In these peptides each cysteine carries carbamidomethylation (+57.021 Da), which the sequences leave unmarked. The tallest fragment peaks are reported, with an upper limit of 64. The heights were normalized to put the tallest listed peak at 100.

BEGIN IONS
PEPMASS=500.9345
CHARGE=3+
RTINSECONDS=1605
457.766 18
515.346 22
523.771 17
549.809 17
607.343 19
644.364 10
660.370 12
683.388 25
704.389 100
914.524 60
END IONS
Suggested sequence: SISDPSPLPPHTPR
Confidence in the match: highly likely, 90%
Calculated mass: 1499.7732 Da
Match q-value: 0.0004
Cleavage: one end was not made by the enzyme
Order taken from the database: S1-D4, P5-S6, P7-L8, P9-R14
What each peak is:
457.77: y8 2+
549.81: y10 2+
704.39: y6
914.52: y8

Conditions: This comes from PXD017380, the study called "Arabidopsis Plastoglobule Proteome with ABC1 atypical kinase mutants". The sample comes from Arabidopsis thaliana. For digestion, trypsin was used. Instrument = Q Exactive.